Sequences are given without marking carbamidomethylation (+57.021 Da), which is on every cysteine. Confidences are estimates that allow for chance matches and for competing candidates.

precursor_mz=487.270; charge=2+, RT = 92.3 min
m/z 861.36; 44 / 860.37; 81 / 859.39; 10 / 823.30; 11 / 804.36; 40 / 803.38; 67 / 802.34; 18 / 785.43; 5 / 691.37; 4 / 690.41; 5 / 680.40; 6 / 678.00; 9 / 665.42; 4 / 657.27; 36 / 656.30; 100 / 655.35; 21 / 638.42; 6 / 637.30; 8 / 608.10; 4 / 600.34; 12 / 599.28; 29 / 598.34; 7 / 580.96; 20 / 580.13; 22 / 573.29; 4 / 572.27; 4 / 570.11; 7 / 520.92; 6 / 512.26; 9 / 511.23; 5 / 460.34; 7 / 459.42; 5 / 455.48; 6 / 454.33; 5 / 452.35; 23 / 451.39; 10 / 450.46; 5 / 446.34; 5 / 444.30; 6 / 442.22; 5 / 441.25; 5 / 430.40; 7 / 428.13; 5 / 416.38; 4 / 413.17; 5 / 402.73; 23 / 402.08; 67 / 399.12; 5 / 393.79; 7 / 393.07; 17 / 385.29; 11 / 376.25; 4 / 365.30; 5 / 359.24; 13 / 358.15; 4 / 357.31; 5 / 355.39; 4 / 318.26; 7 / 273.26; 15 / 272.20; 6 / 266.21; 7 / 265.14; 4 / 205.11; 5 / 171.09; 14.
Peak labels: [(656.30, "y6"), (860.37, "y8"), (803.38, "y7"), (402.08, "y7^2"), (861.36, "y8 iso1"), (804.36, "y7 iso1"), (657.27, "y6 iso1"), (599.28, "y5"), (171.09, "b2"), (600.34, "y5 iso1"), (823.30, "b8"), (512.26, "y4"), (266.21, "y2"), (318.26, "b3"), (785.43, "y7-H2O"), (690.41, "b7-H2O"), (365.30, "y3")]
Best match: LGFGSFVDK(+4) (confidence 0.95) / IGFGSFVDK(+4) (confidence 0.05)
I/L variants: identical fragment masses.
Modified residues: a SILAC label on K9; Theoretical neutral mass: 972.5218 Da; Share of listed intensity explained: 58%; Bond coverage: 8 of 8; Measured neutral mass: 972.525 Da; Order not fixed by the main ion series: none

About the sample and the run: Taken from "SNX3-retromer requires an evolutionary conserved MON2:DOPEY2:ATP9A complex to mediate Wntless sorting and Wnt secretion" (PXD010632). Organism of origin: Homo sapiens. The proteins had been digested by trypsin. The fragmentation method was CID, and the measurements were made on LTQ Orbitrap Velos. MS2 resolution: low (0.5 m/z tolerance).